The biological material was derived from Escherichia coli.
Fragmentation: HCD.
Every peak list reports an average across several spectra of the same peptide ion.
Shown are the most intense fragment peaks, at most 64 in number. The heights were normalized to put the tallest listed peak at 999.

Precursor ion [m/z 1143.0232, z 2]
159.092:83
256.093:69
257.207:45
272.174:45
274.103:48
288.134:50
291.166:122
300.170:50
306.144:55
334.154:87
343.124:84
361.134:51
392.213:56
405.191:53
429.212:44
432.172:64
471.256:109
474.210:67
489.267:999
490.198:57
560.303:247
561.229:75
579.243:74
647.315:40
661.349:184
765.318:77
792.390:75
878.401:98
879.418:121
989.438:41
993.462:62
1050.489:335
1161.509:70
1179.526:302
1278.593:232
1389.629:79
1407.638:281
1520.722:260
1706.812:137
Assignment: ASDSAFWLEVEGNSMTAPTGSK
ID confidence: high
PTMs: none; Chemical formula: C98H149N25O36S
Peaks accounted for: y5+ 489.267; y11+ 1050.489; y12+ 1179.526; y14+ 1407.638; y15+ 1520.722; y6+ 560.303; y13+ 1278.593; y7+ 661.349; y16+ 1706.812; y3+ 291.166; y9+ 879.418; y5-H2O+ 471.256; b8+ 878.401; int FW 334.154; b4-H2O+ 343.124; Imm-W 159.092; b7+ 765.318; y8+ 792.390; b6-H2O+ 561.229; b6+ 579.243; y12-H2O+ 1161.509; b3-H2O+ 256.093; b5+ 432.172; y10+ 993.462; y4+ 392.213; int SAF 306.144; int AFW 405.191; b4+ 361.134; int WL 300.170; int SAF-H2O 288.134; b3+ 274.103; int WL-CO 272.174; int WLE 429.212; b9-H2O+ 989.438